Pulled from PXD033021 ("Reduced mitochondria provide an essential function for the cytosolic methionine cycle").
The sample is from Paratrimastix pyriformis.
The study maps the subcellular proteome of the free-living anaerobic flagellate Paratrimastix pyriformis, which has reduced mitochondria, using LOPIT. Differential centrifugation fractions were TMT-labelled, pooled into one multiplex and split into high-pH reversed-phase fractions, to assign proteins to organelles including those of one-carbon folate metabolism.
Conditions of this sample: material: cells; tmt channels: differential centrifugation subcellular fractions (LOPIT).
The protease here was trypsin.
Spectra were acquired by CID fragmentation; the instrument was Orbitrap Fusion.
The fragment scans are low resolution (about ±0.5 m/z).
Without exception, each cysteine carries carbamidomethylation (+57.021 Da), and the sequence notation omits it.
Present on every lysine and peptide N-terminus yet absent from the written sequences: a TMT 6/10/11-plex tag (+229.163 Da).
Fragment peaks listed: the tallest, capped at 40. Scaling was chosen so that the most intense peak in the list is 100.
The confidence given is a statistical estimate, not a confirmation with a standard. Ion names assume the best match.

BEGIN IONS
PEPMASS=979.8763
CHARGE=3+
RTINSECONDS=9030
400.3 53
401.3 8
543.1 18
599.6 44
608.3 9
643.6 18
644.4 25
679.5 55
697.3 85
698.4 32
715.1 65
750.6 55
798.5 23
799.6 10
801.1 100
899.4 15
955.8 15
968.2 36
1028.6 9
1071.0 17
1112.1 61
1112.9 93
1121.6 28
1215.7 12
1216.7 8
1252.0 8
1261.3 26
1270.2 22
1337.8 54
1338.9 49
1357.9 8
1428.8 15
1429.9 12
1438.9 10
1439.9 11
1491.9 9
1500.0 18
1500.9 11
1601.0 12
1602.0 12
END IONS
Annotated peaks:
400.3 → y4
697.3 → y7
798.5 → y8
1028.6 → y10
1337.8 → y13
1438.9 → y14
1215.7 → b10
1357.9 → b12
679.5 → b12²⁺
1428.8 → b13
715.1 → b13²⁺
1500.0 → b14
750.6 → b14²⁺
1601.0 → b15
801.1 → b15²⁺
955.8 → b18²⁺
1071.0 → b20²⁺
1121.6 → b21²⁺
1270.2 → b24²⁺
899.4 → b17²⁺ or y9
1112.1 → y23²⁺ or b21-H2O²⁺
401.3 → y4 iso1
698.4 → y7 iso1
799.6 → y8 iso1
1216.7 → b10 iso1
1338.9 → y13 iso1
1429.9 → b13 iso1
1439.9 → y14 iso1
1500.9 → b14 iso1
1602.0 → b15 iso1
Best candidate: GQTEATIATIAAAATPVIETTPSLPAGR
Certainty: 0.90
Modified residues: only the fixed ones
Monoisotopic mass: 2936.6022 Da
Precursor error: +1.7 ppm
Bonds covered: 9 of 27
Source protein: 5'-3' exoribonuclease (PAPYR_5713, A0ABQ8UGZ1)
Position in protein: 371-398
Protein's organism: Paratrimastix pyriformis
Neutral mass: 2936.607 Da
Residues whose order the peaks leave open: G1-I10, P16-I18, E19-T20, P22-L24, P25-R28